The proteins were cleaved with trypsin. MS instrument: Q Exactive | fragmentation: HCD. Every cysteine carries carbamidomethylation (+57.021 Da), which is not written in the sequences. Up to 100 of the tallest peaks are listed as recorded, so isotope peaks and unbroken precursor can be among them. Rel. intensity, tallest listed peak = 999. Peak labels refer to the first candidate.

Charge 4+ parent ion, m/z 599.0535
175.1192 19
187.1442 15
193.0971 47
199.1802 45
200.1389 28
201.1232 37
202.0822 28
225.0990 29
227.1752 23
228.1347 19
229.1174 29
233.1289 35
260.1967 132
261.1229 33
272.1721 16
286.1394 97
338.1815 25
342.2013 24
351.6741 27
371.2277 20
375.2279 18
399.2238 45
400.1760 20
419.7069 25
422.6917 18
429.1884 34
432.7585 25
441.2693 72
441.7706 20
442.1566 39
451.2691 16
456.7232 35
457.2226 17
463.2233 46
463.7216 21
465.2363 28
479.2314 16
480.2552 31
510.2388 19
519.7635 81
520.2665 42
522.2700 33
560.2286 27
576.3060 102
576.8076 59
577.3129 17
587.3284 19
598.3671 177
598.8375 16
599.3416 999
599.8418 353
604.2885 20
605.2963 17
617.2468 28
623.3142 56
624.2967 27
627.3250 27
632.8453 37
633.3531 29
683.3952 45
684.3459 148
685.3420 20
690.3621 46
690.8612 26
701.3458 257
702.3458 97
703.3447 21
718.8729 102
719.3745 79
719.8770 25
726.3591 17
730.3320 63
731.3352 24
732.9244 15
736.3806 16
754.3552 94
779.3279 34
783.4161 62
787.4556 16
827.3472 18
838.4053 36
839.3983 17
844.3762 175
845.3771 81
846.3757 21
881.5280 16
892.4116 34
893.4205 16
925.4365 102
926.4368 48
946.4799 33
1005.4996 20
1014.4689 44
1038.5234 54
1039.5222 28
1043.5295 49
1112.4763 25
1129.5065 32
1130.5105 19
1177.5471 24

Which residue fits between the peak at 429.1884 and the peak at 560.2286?
The step is 131.0402; methionine (M) has residue mass 131.0405 and matches it.

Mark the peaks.
193.0971 a2, 199.1802 internal LL-CO, 200.1389 internal LN-CO, 201.1232 internal IS, 225.0990 internal SH, 227.1752 internal LL, 228.1347 internal LN, 229.1174 internal DL, 260.1967 y2, 286.1394 internal LGD, 342.2013 internal DLL, 375.2279 y3, 399.2238 internal LGDL, 419.7069 y8 2+, 422.6917 b8 2+, 429.1884 b4, 442.1566 internal PGGDD, 451.2691 internal LISH, 463.2233 y9 2+, 463.7216 y9 2+ isotope, 479.2314 b9 2+, 519.7635 y10 2+, 520.2665 y10 2+ isotope, 560.2286 b5, 576.3060 y11 2+, 576.8076 y11 2+ isotope, 577.3129 y11 2+ 2nd isotope, 604.2885 y6, 617.2468 b6, 632.8453 y12 2+, 690.3621 y13 2+, 690.8612 y13 2+ isotope, 701.3458 y7, 702.3458 y7 isotope, 703.3447 y7 2nd isotope, 718.8729 y14 2+, 719.3745 y14 2+ isotope, 719.8770 y14 2+ 2nd isotope, 730.3320 b7, 731.3352 b7 isotope, 827.3472 b8-NH3, 838.4053 y8, 844.3762 b8, 845.3771 b8 isotope, 846.3757 b8 2nd isotope, 925.4365 y9, 926.4368 y9 isotope, 1038.5234 y10, 1039.5222 y10 isotope, 1112.4763 b11-NH3, 1129.5065 b11, 1130.5105 b11 isotope

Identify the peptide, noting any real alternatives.
GYAHMGLNLGDLLISHPGGDDLK
Assignment confidence: confident
Competing matches: none
Likely co-fragmented peptide: LHSGDLMPYVGFGTFR (3+, m/z 599.63): 175.1192 y1, 338.1815 b3, 480.2552 y4, 623.3142 b6, 627.3250 y5, 684.3459 y6, 754.3552 b7, 783.4161 y7, 946.4799 y8, 1014.4689 b9, 1043.5295 y9